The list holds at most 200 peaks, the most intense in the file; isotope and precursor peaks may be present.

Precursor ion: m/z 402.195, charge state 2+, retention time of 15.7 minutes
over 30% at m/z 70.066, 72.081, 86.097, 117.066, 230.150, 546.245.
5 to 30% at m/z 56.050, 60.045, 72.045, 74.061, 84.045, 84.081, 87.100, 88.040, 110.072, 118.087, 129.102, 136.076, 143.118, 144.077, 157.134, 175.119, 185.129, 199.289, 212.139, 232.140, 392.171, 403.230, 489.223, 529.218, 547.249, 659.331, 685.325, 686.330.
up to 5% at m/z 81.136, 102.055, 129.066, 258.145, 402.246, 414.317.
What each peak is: a1 = 60.045, immonium P = 70.066, immonium L/I = 86.097, immonium L/I isotope = 87.100, a2 = 117.066, y1 = 175.119, a3 = 230.150, b3 = 258.145, y4-17 = 529.218, y4 = 546.245, y4 isotope = 547.249, y5 = 659.331
Proposed peptide: SGIC[Carbamidomethyl]PNR
Conf.: 0.80

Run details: The sample was taken from Homo sapiens. Recorded for this sample: material: neutrophil extracellular trap proteins (nuclease-released); treatment: PMA (phorbol 12-myristate 13-acetate); dose: 50 nM; time: 4 h stimulation; medium: RPMI 1640 with 2% human AB serum. Enzyme used for proteolysis: trypsin. Which instrument? Q Exactive.